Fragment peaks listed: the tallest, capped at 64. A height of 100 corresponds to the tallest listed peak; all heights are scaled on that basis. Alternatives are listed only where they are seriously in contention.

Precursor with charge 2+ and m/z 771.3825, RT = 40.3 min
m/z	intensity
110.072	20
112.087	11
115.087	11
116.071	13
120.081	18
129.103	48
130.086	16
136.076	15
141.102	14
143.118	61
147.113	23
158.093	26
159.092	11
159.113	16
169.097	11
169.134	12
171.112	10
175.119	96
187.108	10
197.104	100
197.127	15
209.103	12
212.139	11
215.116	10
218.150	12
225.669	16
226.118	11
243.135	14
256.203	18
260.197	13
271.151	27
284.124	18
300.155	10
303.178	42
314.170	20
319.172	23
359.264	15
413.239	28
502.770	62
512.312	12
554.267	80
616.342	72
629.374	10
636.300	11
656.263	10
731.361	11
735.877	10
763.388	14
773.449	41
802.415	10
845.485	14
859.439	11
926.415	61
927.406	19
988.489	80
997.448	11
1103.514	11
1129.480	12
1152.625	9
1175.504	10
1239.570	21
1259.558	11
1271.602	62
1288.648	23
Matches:
1. [+57.0215]-GRPADWADAIEAGR (long shot)
Observed mass: 1540.750 Da
Peak labels: immonium R-NH3 = 112.09, internal PA-CO = 141.10, y1-NH3 = 158.09, immonium W = 159.09, internal PA = 169.10, y1 = 175.12, y2-NH3 = 215.12, internal IE = 243.14, b2 = 271.15, internal PAD = 284.12, internal DAI = 300.16, y3 = 303.18, internal AIE = 314.17, b5 = 554.27, y6 = 616.34, y12^2+ = 636.30, internal PADWAD = 656.26, y7 = 731.36, y8 = 802.42, b8 = 926.42, y9 = 988.49, b9 = 997.45, y10 = 1103.51, b11 = 1239.57, y12 = 1271.60

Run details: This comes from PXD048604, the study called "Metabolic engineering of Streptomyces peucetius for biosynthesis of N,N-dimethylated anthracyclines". Sample species: Streptomyces peucetius subsp. caesius. enzyme=trypsin. These are HCD spectra acquired on Q Exactive HF.